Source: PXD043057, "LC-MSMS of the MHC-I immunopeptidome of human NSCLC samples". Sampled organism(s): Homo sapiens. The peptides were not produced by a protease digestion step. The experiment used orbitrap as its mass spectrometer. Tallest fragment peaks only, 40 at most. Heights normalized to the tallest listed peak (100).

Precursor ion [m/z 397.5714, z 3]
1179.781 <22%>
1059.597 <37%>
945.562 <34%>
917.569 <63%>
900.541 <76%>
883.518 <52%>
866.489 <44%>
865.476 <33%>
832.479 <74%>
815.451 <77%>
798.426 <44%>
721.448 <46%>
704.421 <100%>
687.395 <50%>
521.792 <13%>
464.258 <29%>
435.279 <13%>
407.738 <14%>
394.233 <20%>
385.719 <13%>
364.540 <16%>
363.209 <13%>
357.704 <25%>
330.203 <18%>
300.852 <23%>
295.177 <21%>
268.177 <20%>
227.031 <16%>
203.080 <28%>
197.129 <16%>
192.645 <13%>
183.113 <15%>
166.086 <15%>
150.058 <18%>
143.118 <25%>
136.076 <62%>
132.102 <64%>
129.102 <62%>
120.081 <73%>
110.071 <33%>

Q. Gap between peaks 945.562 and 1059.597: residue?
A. Delta = 114.035; match: asparagine (N) (residue mass 114.043).

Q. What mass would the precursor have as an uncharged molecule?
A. It is 1189.692 Da, since (m/z − 1.00728) × 3 gives that value.

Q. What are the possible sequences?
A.
- KRKYQQLNL - 0.99

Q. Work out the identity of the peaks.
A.
132.102  y1
136.076  imm. Y
268.177  b2-NH3
407.738  b6-H2O(2+)
521.792  b8-NH3(2+)
687.395  b5-NH3
704.421  b5
815.451  b6-NH3
832.479  b6
917.569  a7
945.562  b7
1059.597  b8

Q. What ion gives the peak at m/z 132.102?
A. The m/z 132.102 peak is y1, meaning the last residue (L), charge 1+.